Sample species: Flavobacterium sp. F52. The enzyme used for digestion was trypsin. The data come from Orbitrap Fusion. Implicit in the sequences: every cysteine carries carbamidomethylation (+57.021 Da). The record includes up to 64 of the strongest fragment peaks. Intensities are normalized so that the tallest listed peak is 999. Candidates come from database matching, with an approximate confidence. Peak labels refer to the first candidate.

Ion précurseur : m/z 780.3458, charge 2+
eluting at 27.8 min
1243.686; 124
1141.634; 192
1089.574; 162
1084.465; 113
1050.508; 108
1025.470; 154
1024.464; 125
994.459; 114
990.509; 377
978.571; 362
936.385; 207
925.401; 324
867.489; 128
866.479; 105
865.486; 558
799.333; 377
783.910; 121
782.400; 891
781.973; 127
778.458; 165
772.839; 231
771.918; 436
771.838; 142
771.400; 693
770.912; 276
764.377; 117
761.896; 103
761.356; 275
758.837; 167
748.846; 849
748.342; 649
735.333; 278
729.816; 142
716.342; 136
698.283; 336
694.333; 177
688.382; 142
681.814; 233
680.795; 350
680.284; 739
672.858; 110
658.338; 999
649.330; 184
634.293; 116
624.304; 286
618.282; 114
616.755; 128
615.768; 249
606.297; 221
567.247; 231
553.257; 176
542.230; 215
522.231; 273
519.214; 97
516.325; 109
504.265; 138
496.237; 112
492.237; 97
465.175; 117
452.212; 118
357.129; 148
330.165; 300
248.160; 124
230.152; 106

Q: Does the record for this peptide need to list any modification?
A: Yes, it bears oxidation on M10.

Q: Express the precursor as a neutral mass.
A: 1558.677 Da, calculated as (m/z − 1.00728) × 2.

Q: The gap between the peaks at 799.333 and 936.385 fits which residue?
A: It works out to 137.052, which fits histidine (H) (residue mass 137.059).

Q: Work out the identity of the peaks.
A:
* 248.160 = y2 +TK
* 567.247 = y5 +GM(ox)D
* 698.283 = y6 +M
* 799.333 = y7 +T
* 936.385 = y8 +H
* 542.230 = y9^2 +F
* 615.768 = y10^2 +F
* 680.284 = y11^2 +E
* 729.816 = y12^2 +V
* 330.165 = b3 +TVE
* 624.304 = b5 +FF
* 761.356 = b6 +H
* 230.152 = y2-H2O
* 735.333 = y7-CH4SO
* 606.297 = b5-H2O
* 748.342 = parent-CH4SO^2
* 771.838 = parent-NH3^2
* 748.846 = parent-CH4SO^2 M+1

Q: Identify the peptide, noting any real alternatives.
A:
#1 TVEFFHTMGM(ox)DTK - highly likely
#2 TVEFFHTM(ox)GMDTK - less likely
Too few site-determining ions to place the modification firmly.
Further peaks fit a co-eluting peptide: TNTTYLSYVVNKR [z=2] - y4 516.325, y6 778.458, y7 865.486, y8 978.571, y9 1141.634